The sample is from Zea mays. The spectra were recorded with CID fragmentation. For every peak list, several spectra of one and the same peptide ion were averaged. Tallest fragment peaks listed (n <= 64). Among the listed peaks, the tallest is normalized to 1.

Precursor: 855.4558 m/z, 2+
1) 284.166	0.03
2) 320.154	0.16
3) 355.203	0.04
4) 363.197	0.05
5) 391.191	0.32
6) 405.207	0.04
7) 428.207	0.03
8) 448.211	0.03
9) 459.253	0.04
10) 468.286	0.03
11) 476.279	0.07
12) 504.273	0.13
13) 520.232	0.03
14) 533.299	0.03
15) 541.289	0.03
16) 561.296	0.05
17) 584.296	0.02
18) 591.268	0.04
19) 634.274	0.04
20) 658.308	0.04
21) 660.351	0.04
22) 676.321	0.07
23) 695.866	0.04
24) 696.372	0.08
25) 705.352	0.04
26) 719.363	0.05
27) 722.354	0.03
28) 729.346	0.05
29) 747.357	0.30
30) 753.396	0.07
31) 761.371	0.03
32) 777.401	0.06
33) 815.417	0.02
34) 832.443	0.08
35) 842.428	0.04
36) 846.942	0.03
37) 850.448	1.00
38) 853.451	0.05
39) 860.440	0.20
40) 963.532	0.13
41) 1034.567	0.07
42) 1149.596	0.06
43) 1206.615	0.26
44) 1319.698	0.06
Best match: GVYAIGDAIPGPMLAHK, 0.99
Elemental formula: C78H124N20O21S
Bonds covered: 13 of 16
Assigned peaks:
1) 284.166	0.03 y2+
2) 320.154	0.16 b3+
3) 355.203	0.04 y3+
4) 363.197	0.05 a4+
5) 391.191	0.32 b4+
6) 405.207	0.04 YAIG internal
7) 428.207	0.03 ?
8) 448.211	0.03 ?
9) 459.253	0.04 ?
10) 468.286	0.03 y4+
11) 476.279	0.07 a5+
12) 504.273	0.13 b5+
13) 520.232	0.03 ?
14) 533.299	0.03 a6+
15) 541.289	0.03 ?
16) 561.296	0.05 b6+
17) 584.296	0.02 ?
18) 591.268	0.04 ?
19) 634.274	0.04 ?
20) 658.308	0.04 b7-H2O+
21) 660.351	0.04 y13++
22) 676.321	0.07 b7+
23) 695.866	0.04 y14++
24) 696.372	0.08 y6+
25) 705.352	0.04 ?
26) 719.363	0.05 a8+
27) 722.354	0.03 ?
28) 729.346	0.05 b8-H2O+
29) 747.357	0.30 b8+
30) 753.396	0.07 y7+
31) 761.371	0.03 ?
32) 777.401	0.06 y15++
33) 815.417	0.02 ?
34) 832.443	0.08 a9+
35) 842.428	0.04 b9-H2O+
36) 846.942	0.03 ?
37) 850.448	1.00 y8+
38) 853.451	0.05 ?
39) 860.440	0.20 b9+
40) 963.532	0.13 y9+
41) 1034.567	0.07 y10+
42) 1149.596	0.06 y11+
43) 1206.615	0.26 y12+
44) 1319.698	0.06 y13+